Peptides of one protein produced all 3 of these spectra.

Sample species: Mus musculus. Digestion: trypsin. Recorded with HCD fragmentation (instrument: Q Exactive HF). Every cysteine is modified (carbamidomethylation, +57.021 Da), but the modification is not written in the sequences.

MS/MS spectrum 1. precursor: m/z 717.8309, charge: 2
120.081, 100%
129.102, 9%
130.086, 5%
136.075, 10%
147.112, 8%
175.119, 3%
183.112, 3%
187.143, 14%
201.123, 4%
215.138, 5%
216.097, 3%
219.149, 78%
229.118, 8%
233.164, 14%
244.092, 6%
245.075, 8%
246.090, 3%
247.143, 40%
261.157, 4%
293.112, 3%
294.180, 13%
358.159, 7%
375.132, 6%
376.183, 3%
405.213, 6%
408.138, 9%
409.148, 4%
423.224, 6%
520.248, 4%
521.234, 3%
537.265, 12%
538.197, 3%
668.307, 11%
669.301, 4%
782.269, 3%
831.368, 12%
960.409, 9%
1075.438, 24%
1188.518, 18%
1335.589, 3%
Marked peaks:
- 147.112: y1
- 294.180: y2
- 423.224: y3
- 537.265: y4
- 668.307: y5
- 831.368: y6
- 960.409: y7
- 1075.438: y8
- 1188.518: y9
- 1335.589: y10
- 247.143: b2
- 129.102: y1-H2O
- 130.086: y1-NH3
- 405.213: y3-H2O
- 219.149: a2
- 201.123: LD-CO internal
- 216.097: NE-CO internal
- 229.118: LD internal
- 233.164: FL-CO internal
- 244.092: NE internal
- 245.075: DE internal
- 246.090: MN internal
- 261.157: FL internal
- 293.112: EY internal
- 358.159: LDE internal
- 375.132: MNE internal
- 376.183: FLD internal
- 408.138: DEY internal
- 538.197: EYMN internal
- 120.081: imm(F)
- 136.075: imm(Y)
Proposed sequence: VFLDEYMNEFK [0.99]

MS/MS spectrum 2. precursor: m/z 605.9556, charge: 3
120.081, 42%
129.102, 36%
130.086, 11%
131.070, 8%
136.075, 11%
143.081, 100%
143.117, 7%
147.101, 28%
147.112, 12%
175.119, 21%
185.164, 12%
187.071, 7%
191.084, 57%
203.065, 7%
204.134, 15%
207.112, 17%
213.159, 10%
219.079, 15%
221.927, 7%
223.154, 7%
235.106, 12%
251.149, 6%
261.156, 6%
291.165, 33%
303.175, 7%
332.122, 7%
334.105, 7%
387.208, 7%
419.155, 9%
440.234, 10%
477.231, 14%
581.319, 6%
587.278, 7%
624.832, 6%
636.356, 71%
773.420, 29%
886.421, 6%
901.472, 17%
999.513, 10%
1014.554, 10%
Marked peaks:
- 175.119: y1
- 303.175: y2
- 440.234: y3
- 636.356: y5
- 773.420: y6
- 387.208: y6++
- 901.472: y7
- 1014.554: y8
- 581.319: y9++
- 624.832: y10++
- 219.079: b2
- 334.105: b3
- 191.084: a2
- 203.065: DS internal
- 207.112: SF-CO internal
- 235.106: SF internal
- 261.156: FL internal
- 120.081: imm(F)
Proposed sequence: SMDSFSFLQHPVHQR [0.99]

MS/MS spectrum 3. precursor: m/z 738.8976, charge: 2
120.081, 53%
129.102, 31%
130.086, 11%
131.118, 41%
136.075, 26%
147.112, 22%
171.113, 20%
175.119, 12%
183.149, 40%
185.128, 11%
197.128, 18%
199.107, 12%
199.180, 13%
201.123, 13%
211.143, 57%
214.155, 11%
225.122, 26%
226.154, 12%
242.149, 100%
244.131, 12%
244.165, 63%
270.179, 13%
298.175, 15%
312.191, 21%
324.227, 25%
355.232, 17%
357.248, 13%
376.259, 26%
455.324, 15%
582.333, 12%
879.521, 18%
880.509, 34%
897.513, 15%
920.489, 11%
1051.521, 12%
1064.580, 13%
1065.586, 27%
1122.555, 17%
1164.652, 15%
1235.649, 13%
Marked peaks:
- 147.112: y1
- 244.165: y2
- 357.248: y3
- 920.489: y8
- 1051.521: y9
- 1122.555: y10
- 1235.649: y11
- 242.149: b2
- 355.232: b3
- 129.102: y1-H2O
- 130.086: y1-NH3
- 226.154: y2-H2O
- 225.122: b2-NH3
- 214.155: a2
- 120.081: imm(F)
Proposed sequence: LQLAMEMVGFLPK [0.99]

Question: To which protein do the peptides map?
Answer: Unconventional myosin-IXa (Myo9a, Q8C170).